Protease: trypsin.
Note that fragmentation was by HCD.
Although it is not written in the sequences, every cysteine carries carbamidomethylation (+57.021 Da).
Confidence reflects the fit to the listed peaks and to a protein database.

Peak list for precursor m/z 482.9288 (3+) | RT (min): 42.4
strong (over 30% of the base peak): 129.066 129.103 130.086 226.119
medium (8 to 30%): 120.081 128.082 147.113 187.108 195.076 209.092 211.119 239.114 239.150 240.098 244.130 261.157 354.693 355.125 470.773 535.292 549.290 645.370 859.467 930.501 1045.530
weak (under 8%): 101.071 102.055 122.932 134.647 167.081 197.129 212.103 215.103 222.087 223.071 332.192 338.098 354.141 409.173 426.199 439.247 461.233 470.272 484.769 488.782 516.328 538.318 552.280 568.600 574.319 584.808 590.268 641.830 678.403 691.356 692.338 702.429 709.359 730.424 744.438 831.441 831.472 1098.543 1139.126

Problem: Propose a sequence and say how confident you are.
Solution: QQDVVRFLEANK
Confidence: high, 99%

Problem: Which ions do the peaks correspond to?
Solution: 147.113 y1, 261.157 y2, 332.192 y3, 461.233 y4, 574.319 y5, 439.247 y7^2+, 488.782 y8^2+, 538.318 y9^2+, 129.103 y1-18, 130.086 y1-17, 244.130 y2-17, 239.114 b2-18, 240.098 b2-17, 354.141 b3-18, 355.125 b3-17, 552.280 b5-18, 709.359 b6-17, 354.693 b6-18^2+, 484.769 b8-18^2+, 549.290 b9-18^2+, 584.808 b10-18^2+, 641.830 b11-18^2+, 101.071 a1, 470.272 int DVVR, 516.328 int VRFL, 102.055 Imm-E, 120.081 Imm-F

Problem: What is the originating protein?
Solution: SH3 domain-binding glutamic acid-rich-like protein 2 (Sh3bgrl2, Q8BG73), residues 20 to 31.

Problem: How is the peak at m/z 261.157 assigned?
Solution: The signal at m/z 261.157 corresponds to y2, namely the last 2 residues (NK), charge 1+.

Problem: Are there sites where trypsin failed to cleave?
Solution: The number of missed sites is 1: after R6.

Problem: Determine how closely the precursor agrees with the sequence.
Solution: Referenced to the computed m/z of 482.9282, the error is +1.3 ppm.